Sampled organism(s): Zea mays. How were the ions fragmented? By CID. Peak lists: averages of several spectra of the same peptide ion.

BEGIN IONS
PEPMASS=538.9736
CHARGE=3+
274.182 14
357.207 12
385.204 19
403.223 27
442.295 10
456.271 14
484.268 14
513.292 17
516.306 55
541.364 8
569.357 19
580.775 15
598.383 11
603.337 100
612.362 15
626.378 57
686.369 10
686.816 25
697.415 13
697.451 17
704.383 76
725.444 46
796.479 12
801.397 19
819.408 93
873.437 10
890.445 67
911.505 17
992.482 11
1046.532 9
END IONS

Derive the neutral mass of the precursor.
Applying (m/z − 1.00728) × 3 yields 1613.899 Da.

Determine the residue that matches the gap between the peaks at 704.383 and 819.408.
Taking the difference yields 115.025, in agreement with aspartate (D), residue mass 115.027.

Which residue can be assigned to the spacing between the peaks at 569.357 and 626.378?
Here the gap is 57.021, a match for glycine (G) with its residue mass of 57.021.

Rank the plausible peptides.
1. LKDIVGVADTSLEVR | 99%

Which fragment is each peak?
ion	m/z
y2	274.182
b3	357.207
internal-DIVG	385.204
y3	403.223
internal-KDIV	456.271
y4	516.306
a5	541.364
b5	569.357
a6	598.383
y5	603.337
b6	626.378
y6-18	686.369
a7	697.451
y6	704.383
b7	725.444
b8	796.479
y7-18	801.397
y7	819.408
y8	890.445
b9	911.505
y10	1046.532

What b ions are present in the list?
b3, b5, b6, b7, b8 and b9.

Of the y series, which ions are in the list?
y2, y3, y4, y5, y6, y7, y8 and y10.

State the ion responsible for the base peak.
m/z: 603.337 | Ion: y5 | Description: the last 5 residues (SLEVR), charge 1+